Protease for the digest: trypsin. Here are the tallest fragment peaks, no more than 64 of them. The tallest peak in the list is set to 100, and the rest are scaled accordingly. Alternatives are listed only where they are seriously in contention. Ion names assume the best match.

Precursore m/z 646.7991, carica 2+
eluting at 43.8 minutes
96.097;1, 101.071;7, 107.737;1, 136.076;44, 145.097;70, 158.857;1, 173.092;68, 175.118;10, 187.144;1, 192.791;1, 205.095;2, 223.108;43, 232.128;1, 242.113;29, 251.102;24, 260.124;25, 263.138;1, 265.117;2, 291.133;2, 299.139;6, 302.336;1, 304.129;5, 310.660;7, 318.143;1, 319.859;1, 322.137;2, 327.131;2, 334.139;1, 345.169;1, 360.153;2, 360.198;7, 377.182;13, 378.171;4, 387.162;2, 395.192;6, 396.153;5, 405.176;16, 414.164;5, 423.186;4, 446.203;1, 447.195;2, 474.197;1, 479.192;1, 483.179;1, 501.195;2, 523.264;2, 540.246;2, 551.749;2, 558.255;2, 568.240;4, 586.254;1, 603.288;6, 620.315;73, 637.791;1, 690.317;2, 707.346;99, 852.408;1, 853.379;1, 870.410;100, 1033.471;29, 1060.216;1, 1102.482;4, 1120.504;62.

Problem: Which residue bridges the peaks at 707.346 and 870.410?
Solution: Gap of 163.064 observed, consistent with residue mass 163.063 for tyrosine (Y).

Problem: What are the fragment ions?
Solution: {"imm Q": 101.071, "imm Y": 136.076, "a2+": 145.097, "b2+": 173.092, "y1+": 175.118, "internal-SY-CO": 223.108, "a3+": 232.128, "b3-H2O+": 242.113, "internal-SY": 251.102, "b3+": 260.124, "internal-YY-CO": 299.139, "internal-ASY-H2O": 304.129, "y5++": 310.660, "internal-PYG": 318.143, "internal-ASY": 322.137, "internal-YY": 327.131, "y6-H2O++": 345.169, "y3+": 360.198, "a4+": 395.192, "internal-SYY-H2O": 396.153, "b4-H2O+": 405.176, "internal-SYY": 414.164, "b4+": 423.186, "internal-PYGQ": 446.203, "internal-SYYS": 501.195, "y4+": 523.264, "y9-H2O++": 551.749, "a5+": 558.255, "b5-H2O+": 568.240, "b5+": 586.254, "y5-NH3+": 603.288, "y5+": 620.315, "precursor-H2O++": 637.791, "y6-NH3+": 690.317, "y6+": 707.346, "y7-NH3+": 853.379, "y7+": 870.410, "y8+": 1033.471, "y9+": 1120.504}

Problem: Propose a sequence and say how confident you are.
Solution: TASYYSPYGQR
P(correct): 99%
Other possibilities: none

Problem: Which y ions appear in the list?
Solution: y1, y3, y4, y5, y6, y7, y8 and y9.

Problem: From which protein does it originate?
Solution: Intelectin-1 (ITLN1, Q8WWA0, Homo sapiens), residues 219 to 229; the same sequence is also encoded elsewhere (other genes: 1).

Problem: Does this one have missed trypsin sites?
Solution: No, none.

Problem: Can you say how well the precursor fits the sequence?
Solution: theoretical_mz=646.7989; error=+0.3 ppm.